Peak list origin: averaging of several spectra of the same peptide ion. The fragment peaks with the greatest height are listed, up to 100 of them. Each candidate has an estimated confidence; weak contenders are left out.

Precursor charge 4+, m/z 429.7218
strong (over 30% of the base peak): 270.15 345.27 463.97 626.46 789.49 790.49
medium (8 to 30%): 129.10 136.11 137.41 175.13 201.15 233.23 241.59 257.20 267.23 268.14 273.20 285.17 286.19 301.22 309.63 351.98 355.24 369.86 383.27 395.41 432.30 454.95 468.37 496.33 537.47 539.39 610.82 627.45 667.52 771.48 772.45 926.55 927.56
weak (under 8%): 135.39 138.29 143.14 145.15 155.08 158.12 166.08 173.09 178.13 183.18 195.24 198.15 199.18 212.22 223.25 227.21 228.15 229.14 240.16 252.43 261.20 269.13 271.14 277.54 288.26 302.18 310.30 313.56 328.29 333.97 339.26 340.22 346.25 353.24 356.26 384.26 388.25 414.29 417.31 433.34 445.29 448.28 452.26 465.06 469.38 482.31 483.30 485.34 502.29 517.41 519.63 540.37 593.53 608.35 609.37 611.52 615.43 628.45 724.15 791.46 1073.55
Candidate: PGDLLFFHYSGHGIR (99%)
Elemental formula: C81H114N22O20; Backbone bonds with an ion: 13 of 14; Order not fixed by the main ion series: P1-G2
Interpreted peaks: 175.13 (y1), 288.26 (y2), 345.27 (y3), 482.31 (y4), 539.39 (y5), 626.46 (y6), 789.49 (y7), 395.41 (y7^2+), 926.55 (y8), 463.97 (y8^2+), 309.63 (y8^3+), 1073.55 (y9), 537.47 (y9^2+), 610.82 (y10^2+), 667.52 (y11^2+), 724.15 (y12^2+), 155.08 (b2), 270.15 (b3), 383.27 (b4), 496.33 (b5), 158.12 (y1-NH3), 328.29 (y3-NH3), 608.35 (y6-H2O), 454.95 (y8-H2O^2+), 355.24 (a4), 468.37 (a5), 771.48 (b14^2+ or y7-H2O), 136.11 (imm(Y)), 384.26 (b4 isotope), 540.37 (y5 isotope), 627.45 (y6 isotope)

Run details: The biological source of the sample is Zea mays. Fragmentation method: HCD. Low-resolution MS/MS; allow 0.5 m/z on fragment masses.